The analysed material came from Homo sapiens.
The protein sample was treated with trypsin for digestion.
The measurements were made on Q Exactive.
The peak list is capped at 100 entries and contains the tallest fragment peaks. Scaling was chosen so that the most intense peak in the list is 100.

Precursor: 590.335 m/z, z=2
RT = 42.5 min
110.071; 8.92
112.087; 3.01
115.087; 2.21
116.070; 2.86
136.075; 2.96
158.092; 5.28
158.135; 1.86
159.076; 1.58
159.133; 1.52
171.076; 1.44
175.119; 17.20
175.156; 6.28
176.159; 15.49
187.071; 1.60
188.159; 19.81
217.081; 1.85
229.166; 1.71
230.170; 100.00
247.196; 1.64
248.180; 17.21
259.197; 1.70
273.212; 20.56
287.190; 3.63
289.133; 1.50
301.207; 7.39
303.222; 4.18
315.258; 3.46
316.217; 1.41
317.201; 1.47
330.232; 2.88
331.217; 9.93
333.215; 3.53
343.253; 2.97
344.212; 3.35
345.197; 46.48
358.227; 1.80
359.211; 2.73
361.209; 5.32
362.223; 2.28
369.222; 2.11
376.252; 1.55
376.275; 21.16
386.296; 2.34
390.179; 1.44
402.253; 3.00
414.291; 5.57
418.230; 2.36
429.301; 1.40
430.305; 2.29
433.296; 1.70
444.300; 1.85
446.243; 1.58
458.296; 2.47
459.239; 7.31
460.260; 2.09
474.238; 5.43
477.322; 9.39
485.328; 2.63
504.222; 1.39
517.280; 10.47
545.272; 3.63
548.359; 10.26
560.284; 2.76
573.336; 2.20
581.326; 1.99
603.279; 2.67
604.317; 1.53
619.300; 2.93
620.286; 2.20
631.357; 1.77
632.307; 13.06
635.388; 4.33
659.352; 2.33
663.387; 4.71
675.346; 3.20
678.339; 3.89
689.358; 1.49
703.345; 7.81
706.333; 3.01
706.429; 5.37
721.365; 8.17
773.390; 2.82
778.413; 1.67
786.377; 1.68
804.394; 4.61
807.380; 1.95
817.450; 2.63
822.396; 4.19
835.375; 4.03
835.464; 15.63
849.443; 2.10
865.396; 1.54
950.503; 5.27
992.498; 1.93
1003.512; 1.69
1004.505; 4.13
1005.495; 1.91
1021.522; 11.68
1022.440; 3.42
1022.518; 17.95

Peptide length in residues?
Peptide length = 7 residues.

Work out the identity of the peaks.
376.275 [y1]; 477.322 [y2]; 548.359 [y3]; 635.388 [y4]; 706.429 [y5]; 835.464 [y6]; 345.197 [b1]; 474.238 [b2]; 545.272 [b3]; 632.307 [b4]; 703.345 [b5]; 804.394 [b6]; 786.377 [b6-H2O]; 317.201 [a1]; 446.243 [a2]; 517.280 [a3]; 604.317 [a4]; 675.346 [a5]; 581.326 [p-H2O++]; 230.170 [whole tag]

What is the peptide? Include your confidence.
(+229.16)-N(+0.98)EASATK(+229.16)
Confidence: confident, 99%
Runners-up: none in contention